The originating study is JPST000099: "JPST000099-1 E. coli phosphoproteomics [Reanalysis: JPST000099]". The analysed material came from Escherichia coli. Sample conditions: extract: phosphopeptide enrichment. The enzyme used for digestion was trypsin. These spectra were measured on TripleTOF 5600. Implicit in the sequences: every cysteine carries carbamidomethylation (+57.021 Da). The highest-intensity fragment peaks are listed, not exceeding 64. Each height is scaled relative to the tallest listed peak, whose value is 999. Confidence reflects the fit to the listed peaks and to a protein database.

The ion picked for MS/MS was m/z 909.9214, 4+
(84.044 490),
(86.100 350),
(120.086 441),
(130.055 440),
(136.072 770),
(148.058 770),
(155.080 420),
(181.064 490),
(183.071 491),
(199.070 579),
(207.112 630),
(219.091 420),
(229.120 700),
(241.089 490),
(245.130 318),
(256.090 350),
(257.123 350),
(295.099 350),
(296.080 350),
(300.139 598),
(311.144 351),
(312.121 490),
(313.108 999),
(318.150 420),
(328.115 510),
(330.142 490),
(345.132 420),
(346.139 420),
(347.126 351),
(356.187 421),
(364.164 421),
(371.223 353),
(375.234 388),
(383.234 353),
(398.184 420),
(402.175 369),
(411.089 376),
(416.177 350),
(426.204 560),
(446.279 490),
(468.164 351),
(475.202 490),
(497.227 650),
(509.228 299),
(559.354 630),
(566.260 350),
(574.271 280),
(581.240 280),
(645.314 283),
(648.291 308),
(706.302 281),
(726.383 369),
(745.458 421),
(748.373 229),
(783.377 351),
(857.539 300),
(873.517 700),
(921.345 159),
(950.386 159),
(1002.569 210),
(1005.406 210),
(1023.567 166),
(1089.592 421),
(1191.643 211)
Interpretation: AANVAQEINAEYGESM(+15.99)AYGFGADATSEQSVLALSR [90%]
Mods: oxidation on M16
Elemental formula: C154H238N42O58S
Mass error: -3.3 ppm
Share of listed intensity explained: 17%
Bonds covered: 9 of 34
From protein: Sorbitol-6-phosphate 2-dehydrogenase (srlD, P05707)
Order not shown by the fragments: A1-N3, A5-T25, S29-V30, L33-R35
Explained peaks: 375.234 [y3] | 446.279 [y4] | 559.354 [y5] | 745.458 [y7] | 873.517 [y8] | 1002.569 [y9] | 1089.592 [y10] | 257.123 [b3] | 356.187 [b4] | 84.044 [E-H2O immonium]